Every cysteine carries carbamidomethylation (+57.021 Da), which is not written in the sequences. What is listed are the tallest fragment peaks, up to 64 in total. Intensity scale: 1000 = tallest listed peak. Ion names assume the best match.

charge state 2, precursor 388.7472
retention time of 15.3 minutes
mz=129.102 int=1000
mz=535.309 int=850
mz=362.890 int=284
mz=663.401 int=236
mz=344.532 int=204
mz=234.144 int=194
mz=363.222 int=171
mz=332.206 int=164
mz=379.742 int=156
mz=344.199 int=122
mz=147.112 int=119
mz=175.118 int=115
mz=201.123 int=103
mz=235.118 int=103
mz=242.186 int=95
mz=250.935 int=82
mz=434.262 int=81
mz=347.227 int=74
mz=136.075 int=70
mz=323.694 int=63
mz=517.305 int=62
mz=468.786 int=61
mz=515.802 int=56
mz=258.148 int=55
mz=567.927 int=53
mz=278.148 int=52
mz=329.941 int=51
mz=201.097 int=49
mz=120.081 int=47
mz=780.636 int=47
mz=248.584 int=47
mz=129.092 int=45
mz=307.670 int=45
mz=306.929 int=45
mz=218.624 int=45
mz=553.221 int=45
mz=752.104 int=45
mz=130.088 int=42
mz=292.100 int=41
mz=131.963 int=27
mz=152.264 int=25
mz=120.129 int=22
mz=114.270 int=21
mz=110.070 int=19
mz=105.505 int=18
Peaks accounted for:
y_1	147.112
y_2	234.144
y_3	347.227
y_4	434.262
y_5	535.309
y_6	663.401
y_6++	332.206
b_2	242.186
y_1-H2O	129.102
y_1-NH3	130.088
y_5-H2O	517.305
y_6-NH3++	323.694
p-H2O++	379.742
Top candidate: LKTSISK
Probability: 0.99
Monoisotopic mass: 775.4804 Da; Mass error: -0.7 ppm; Matched intensity: 59%; Backbone bonds with an ion: 6 of 6; Neutral mass: 775.480 Da; Residues whose order the peaks leave open: none

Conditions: Sample conditions: run type: standard. Fragmented using HCD. These are synthetic peptides, not a digest.